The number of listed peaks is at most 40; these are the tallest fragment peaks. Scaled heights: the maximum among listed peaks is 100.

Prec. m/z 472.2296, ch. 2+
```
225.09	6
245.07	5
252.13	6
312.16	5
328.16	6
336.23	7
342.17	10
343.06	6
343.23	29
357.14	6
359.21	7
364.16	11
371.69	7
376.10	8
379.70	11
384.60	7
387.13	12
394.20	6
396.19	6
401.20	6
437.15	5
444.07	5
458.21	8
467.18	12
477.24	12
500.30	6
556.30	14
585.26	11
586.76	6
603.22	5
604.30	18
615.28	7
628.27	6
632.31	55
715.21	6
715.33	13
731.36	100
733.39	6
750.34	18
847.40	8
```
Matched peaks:
y3 343.23
y5 632.31
y6 731.36
b3 312.16
y5-NH3 615.28
internal C(cam)EP 387.13
Proposed peptides:
  DPVC(cam)EPVK - 0.80
  something unlisted - 0.20
Observed mass: 942.445 Da

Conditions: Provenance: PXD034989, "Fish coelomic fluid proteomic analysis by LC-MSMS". Enzymatic digestion was performed using trypsin. For these measurements the instrument was timsTOF Pro.